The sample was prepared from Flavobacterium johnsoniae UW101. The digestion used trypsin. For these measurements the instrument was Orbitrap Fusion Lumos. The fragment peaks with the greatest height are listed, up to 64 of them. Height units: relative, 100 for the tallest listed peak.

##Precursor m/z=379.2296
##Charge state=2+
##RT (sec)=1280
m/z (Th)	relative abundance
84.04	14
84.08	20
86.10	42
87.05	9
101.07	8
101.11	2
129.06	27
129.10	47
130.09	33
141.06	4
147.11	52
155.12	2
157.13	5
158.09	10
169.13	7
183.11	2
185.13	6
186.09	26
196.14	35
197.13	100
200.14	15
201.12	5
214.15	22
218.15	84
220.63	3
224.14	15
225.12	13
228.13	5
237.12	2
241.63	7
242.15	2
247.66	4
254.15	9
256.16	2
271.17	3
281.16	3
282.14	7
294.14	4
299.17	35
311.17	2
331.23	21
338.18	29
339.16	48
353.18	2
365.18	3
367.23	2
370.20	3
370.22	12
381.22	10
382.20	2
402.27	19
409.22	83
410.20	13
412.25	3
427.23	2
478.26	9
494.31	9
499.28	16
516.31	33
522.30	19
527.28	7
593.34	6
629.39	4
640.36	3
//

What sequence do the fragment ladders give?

In neutral form, the 2+ precursor at m/z 379.2296 has a mass of 756.445 Da.

y ladder, starting at 19.018 for water plus a proton, read from the C-terminus:
y1 147.11: +128.09 = K
y2 218.15: +71.04 = A
y3 331.23: +113.08 = L/I
y4 402.27: +71.04 = A
y5 516.31: +114.04 = N
y6 629.39: +113.08 = L/I
Last y -> MH+ (whole peptide): 128.06 = Q

The b ions, taken from the N-terminus, build up from a proton (1.007):
b2 242.15: +241.14 = a gap that may be L/I + Q (this step gives no order)
b4 427.23: +185.08 = a gap that may be A + N, or G + Q (this step gives no order)
Last b ion to whole peptide (MH+, less water): 312.21 = a mass that would fit R + R

The peptide matched here is QINAIAK; its mass is calculated as 756.449 Da. Telling L from I takes more than these masses.

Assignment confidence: 99%
Peak labels: immonium Q-17 = 84.04, immonium K-17 = 84.08, immonium L/I = 86.10, immonium N = 87.05, a1 = 101.07, immonium K = 101.11, y1-18 = 129.10, y1-17 = 130.09, y1 = 147.11, int AI-28 = 157.13, int NA-28 = 158.09, int AI = 185.13, int NA = 186.09, y2-18 = 200.14, y2-17 = 201.12, a2 = 214.15, y2 = 218.15, b2-18 = 224.14, b2-17 = 225.12, int IN = 228.13, b2 = 242.15, int AIA = 256.16, int INA = 299.17, y3 = 331.23, b3-18 = 338.18, b3-17 = 339.16, int NAIA = 370.20, precursor-18^2+ = 370.22, y4 = 402.27, b4-18 = 409.22, b4-17 = 410.20, int INAI = 412.25, b4 = 427.23, y5-17 = 499.28, y5 = 516.31, b5-18 = 522.30, b6-18 = 593.34, y6 = 629.39